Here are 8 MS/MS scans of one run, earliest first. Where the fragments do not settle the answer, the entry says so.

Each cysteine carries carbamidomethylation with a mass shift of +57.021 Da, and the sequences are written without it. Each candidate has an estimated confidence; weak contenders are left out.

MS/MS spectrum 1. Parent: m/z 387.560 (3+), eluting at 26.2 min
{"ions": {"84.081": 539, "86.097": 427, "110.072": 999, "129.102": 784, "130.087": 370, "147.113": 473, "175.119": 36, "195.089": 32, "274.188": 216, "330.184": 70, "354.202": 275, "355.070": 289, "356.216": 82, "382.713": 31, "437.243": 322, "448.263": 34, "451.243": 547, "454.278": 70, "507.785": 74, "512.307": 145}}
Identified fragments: y1+ +K 147.113 | y4+ +GHI 454.278 | y8++ 448.263 | y9++ +K 512.307 | b6++ 354.202 | b7++ +G 382.713 | b8++ +H 451.243 | b9++ +I 507.785 | y1-H2O+ 129.102 | y1-NH3+ 130.087 | int(GH) 195.089 | imm. K-NH3 84.081 | imm. L/I 86.097 | imm. H 110.072
Putative peptide: HKGRLN(deam)GHIK - very likely
Modified residues: deamidation on N6; Calculated mass: 1159.6574 Da; Explained intensity: 83%; Backbone bonds with an ion: 6 of 9

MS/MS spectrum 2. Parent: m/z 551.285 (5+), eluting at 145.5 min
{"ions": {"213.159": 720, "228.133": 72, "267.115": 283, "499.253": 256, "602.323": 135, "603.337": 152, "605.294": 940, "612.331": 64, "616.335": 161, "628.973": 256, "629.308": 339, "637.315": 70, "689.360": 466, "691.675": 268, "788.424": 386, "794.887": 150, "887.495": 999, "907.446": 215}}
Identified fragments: y10++ 605.294 | y13++ +HLE 794.887 | y15++ +PQ 907.446 | y16+++ +A 628.973 | b4+ 499.253 | b5+ +L 612.331 | y16+++ iso1 629.308
Putative peptide: IEQQLAALAPQHLEVLNESHMHSR via the M+1 peak - very likely
Modified residues: none; Calculated mass: 2750.3922 Da; Explained intensity: 37%; Backbone bonds with an ion: 6 of 23

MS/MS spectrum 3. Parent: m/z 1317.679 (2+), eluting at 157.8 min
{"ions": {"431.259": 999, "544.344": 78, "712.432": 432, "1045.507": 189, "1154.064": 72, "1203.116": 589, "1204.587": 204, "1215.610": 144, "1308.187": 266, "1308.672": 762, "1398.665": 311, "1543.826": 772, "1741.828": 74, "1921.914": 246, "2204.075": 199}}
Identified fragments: y5+ 431.259 | y6+ +I 544.344 | y8+ +PA 712.432 | y12+ 1204.587 | y14+ +GH 1398.665 | y17+ +ETL 1741.828 | b17+ 1921.914 | b19++ +PA 1045.507 | b23++ 1215.610 | parent-NH3++ 1308.672
Putative peptide: TLLLTHNVETLGHMSCNPAIGGIGK via the M+1 peak - very likely
Modified residues: only the fixed ones; Calculated mass: 2632.3465 Da; Explained intensity: 64%; Backbone bonds with an ion: 7 of 24

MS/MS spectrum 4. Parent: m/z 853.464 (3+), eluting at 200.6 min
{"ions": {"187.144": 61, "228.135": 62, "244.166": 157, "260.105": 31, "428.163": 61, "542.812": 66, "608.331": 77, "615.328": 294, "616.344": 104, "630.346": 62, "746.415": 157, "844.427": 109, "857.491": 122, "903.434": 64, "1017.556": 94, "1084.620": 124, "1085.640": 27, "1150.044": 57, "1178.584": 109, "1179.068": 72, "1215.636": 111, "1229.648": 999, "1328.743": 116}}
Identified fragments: y7+ 746.415 | y12+ 1229.648 | y12++ 615.328 | b6+ 616.344 | b8+ +LQ 857.491 | b10+ +IN 1084.620 | b10++ 542.812 | b11++ +M 608.331 | b12+ +L 1328.743 | int(IN) 228.135
Putative peptide: KGMTVVLQINMLPDGTITNVSVAR via the M+1 peak - very likely
Modified residues: none; Calculated mass: 2556.3768 Da; Explained intensity: 68%; Backbone bonds with an ion: 6 of 23

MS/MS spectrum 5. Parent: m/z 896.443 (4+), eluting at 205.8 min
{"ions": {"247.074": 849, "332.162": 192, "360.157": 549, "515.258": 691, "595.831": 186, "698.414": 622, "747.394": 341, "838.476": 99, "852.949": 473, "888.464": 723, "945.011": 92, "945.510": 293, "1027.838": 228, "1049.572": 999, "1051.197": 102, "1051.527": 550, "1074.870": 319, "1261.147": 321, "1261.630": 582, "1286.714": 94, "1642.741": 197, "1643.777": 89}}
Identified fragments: y10++ 595.831 | y16++ 852.949 | y17++ +A 888.464 | y18++ +I 945.011 | y23++ 1261.147 | y29+++ 1051.197 | y30+++ +A 1074.870 | b2+ +DM 247.074 | b3+ +L 360.157 | a3+ 332.162 | y18++ iso1 945.510 | y29+++ iso1 1051.527
Putative peptide: DMLAACEAAKPCDLFIASAAVADYRPEVVATQK via the M+1 peak - very likely
Modified residues: only the fixed ones; Calculated mass: 3580.7364 Da; Explained intensity: 54%; Backbone bonds with an ion: 8 of 32

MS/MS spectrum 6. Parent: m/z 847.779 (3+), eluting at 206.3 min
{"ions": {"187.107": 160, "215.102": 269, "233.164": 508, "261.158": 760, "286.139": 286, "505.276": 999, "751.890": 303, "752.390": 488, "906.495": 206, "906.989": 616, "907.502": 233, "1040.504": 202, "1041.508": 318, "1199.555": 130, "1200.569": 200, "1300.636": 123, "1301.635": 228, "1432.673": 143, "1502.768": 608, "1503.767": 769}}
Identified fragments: y13+ 1502.768 | y13++ 751.890 | y16++ +PLV 906.495 | b2+ +DV 215.102 | b3+ +A 286.139 | a2+ 187.107 | y13++ iso1 752.390 | y16++ iso1 906.989 | y13+ iso1 1503.767
Putative peptide: DVAAGGQGAPLVPAFHETLFSQLGR via the M+3 peak - toss-up

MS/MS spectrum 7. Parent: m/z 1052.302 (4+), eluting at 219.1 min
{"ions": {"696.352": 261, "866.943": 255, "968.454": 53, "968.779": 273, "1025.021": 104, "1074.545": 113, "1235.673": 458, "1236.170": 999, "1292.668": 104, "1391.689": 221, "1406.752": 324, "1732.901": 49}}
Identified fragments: y22++ 1292.668 | b16+ 1732.901 | b16++ 866.943
Putative peptide: FVLSNGHGSMLIYSLLHLTGYDVTIDDIKGFRQLHSR via the M+3 peak - toss-up / FVLSN(deam)GHGSMLIYSLLHLTGYDVTIDDIKGFRQLHSR via the M+2 peak - long shot

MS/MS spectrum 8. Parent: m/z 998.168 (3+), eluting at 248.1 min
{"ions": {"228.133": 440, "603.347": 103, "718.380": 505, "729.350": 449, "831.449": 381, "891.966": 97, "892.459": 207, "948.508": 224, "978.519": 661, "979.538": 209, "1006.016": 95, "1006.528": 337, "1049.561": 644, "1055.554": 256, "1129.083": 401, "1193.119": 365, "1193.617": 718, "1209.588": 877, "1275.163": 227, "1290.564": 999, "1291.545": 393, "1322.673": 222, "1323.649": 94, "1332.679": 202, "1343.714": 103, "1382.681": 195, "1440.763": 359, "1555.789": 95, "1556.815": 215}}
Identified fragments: y13+ 1556.815 | y16++ +GGI 892.459 | y18++ +DL 1006.528 | y22++ 1193.617 | y23++ +Y 1275.163 | y24++ +D 1332.679 | b2+ +NL 228.133 | b11+ 1209.588 | y24-H2O++ 1323.649
Putative peptide: NLTDYGAFVDLGGIDGLLHITDMAWKR(cit) - long shot

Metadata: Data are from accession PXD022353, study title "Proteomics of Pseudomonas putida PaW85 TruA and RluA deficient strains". Derived from Pseudomonas putida KT2440. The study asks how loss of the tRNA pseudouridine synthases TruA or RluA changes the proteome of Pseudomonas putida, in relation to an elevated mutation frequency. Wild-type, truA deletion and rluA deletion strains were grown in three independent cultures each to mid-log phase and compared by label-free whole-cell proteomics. Conditions of this sample: strain: PaW85 (KT2440 isogenic); material: whole cells; genotype: wild type; medium: M9 glucose + casamino acids; time: mid-log phase. The protein sample was treated with trypsin for digestion. The spectra were recorded on LTQ Orbitrap XL.